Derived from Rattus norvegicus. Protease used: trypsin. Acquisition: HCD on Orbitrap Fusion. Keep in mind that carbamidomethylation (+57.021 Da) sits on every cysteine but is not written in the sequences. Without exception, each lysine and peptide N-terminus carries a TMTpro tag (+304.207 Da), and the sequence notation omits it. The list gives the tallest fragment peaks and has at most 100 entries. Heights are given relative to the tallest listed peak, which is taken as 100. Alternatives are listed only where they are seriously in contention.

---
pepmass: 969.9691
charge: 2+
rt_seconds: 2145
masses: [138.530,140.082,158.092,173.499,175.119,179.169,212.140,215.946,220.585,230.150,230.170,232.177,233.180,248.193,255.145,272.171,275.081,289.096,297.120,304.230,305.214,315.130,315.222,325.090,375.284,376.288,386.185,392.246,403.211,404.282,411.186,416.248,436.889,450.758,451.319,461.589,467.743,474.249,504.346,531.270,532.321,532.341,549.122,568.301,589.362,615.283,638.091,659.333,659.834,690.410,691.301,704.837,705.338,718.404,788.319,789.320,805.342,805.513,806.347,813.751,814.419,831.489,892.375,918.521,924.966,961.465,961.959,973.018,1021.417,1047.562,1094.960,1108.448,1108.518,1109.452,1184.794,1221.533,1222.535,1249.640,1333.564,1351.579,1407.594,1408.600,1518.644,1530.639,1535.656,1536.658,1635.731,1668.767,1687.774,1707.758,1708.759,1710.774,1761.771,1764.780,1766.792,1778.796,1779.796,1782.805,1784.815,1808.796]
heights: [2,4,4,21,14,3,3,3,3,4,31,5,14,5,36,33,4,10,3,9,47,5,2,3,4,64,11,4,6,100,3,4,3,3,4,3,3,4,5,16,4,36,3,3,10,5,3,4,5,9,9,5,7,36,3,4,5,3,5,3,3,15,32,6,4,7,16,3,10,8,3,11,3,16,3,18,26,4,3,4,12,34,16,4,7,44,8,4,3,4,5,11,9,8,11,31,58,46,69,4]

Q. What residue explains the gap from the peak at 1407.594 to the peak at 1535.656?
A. A gap of 128.062 fits glutamine (Q), residue mass 128.059.

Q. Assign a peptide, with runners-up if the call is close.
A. VQGELSESNCGAMPR - 0.99

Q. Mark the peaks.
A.
175.12 → y1
272.17 → y2
403.21 → y3
474.25 → y4
531.27 → y5
691.30 → y6
805.34 → y7
892.38 → y8
1021.42 → y9
1108.45 → y10
1221.53 → y11
1407.59 → y13
1535.66 → y14
404.28 → b1
532.34 → b2
589.36 → b3
718.40 → b4
831.49 → b5
918.52 → b6
1047.56 → b7
158.09 → y1-NH3
255.15 → y2-NH3
386.19 → y3-NH3
788.32 → y7-NH3
376.29 → a1
504.35 → a2
690.41 → a4
961.47 → precursor-NH3++
275.08 → NC internal
289.10 → CGA internal
297.12 → QGE-H2O internal
315.13 → QGE internal
305.21 → cleaved tag
806.35 → y7 isotope
1222.54 → y11 isotope

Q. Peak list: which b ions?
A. b1, b2, b3, b4, b5, b6 and b7.

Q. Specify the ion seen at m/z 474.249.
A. m/z 474.249 corresponds to y4, i.e. the last 4 residues (AMPR), charge 1+.

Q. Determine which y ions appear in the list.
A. y1, y2, y3, y4, y5, y6, y7, y8, y9, y10, y11, y13 and y14.

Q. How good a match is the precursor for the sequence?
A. Error -1.2 ppm vs. calculated m/z 969.9703.